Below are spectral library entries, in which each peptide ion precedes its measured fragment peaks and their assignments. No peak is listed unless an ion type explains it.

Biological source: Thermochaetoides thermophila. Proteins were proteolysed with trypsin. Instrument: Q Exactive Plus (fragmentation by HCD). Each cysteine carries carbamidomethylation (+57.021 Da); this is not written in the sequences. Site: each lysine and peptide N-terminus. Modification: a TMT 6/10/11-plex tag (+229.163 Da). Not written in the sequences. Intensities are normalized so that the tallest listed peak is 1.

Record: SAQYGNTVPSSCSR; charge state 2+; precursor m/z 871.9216
101.071 -> 0.144 immonium Q
136.075 -> 0.190 immonium Y
175.119 -> 0.361 y1
185.091 -> 0.124 internal PS
230.170 -> 1.000 intact tag
289.207 -> 0.157 a1
317.202 -> 0.519 b1
360.245 -> 0.161 a2
388.239 -> 0.375 b2
488.304 -> 0.144 a3
509.214 -> 0.096 y4
516.298 -> 0.826 b3
651.368 -> 0.136 a4
676.269 -> 0.440 y6-NH3
679.364 -> 0.334 b4
693.298 -> 0.955 y6
736.382 -> 0.221 b5
792.370 -> 0.165 y7
850.426 -> 0.402 b6
862.921 -> 0.287 precursor-H2O++
863.413 -> 0.507 precursor-NH3++
893.414 -> 0.147 y8
923.481 -> 0.105 a7
933.464 -> 0.201 b7-H2O
951.475 -> 0.695 b7
1007.458 -> 0.181 y9
1022.545 -> 0.224 a8
1032.533 -> 0.243 b8-H2O
1050.540 -> 0.529 b8
1064.479 -> 0.511 y10
1227.538 -> 0.459 y11
1355.601 -> 0.186 y12
1426.640 -> 0.250 y13
Probability: 0.99

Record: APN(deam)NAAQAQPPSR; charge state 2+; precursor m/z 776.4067
175.119 -> 0.174 y1
230.170 -> 0.770 intact tag
273.212 -> 0.424 a1
301.207 -> 0.763 b1
342.177 -> 0.060 y3-NH3
359.205 -> 0.044 y3
439.230 -> 0.293 y4-NH3
456.257 -> 0.383 y4
513.287 -> 0.558 b3
584.315 -> 0.050 y5
626.307 -> 0.150 y12++
655.352 -> 0.078 y6
698.367 -> 0.054 b5
769.402 -> 0.073 b6
783.414 -> 0.049 y7
854.450 -> 0.089 y8
897.463 -> 0.064 b7
925.486 -> 0.127 y9
968.496 -> 0.075 b8
1022.497 -> 0.060 y10-NH3
1039.529 -> 1.000 y10
1068.559 -> 0.047 a9
1096.562 -> 0.203 b9
1137.533 -> 0.051 y11-NH3
1154.558 -> 0.160 y11
1234.588 -> 0.071 y12-NH3
1251.608 -> 0.654 y12
Probability: 0.99

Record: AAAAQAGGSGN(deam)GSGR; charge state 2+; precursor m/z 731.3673
158.092 -> 0.037 y1-NH3
175.119 -> 0.152 y1
230.170 -> 0.208 intact tag
273.212 -> 0.085 a1
301.206 -> 0.165 b1
344.249 -> 0.052 a2
359.167 -> 0.050 y4-NH3
372.244 -> 0.173 b2
376.194 -> 1.000 y4
443.282 -> 0.187 b3
473.213 -> 0.090 y5-H2O
491.223 -> 0.043 y5
514.319 -> 0.180 b4
642.377 -> 0.200 b5
713.416 -> 0.066 b6
722.359 -> 0.092 precursor-H2O++
749.322 -> 0.089 y9
770.433 -> 0.064 b7
820.355 -> 0.137 y10
914.495 -> 0.036 b9
931.385 -> 0.046 y11-NH3
948.420 -> 0.053 y11
971.510 -> 0.075 b10
1019.449 -> 0.105 y12
1086.538 -> 0.300 b11
1090.490 -> 0.104 y13
1143.562 -> 0.036 b12
1161.526 -> 0.145 y14
Probability: 0.99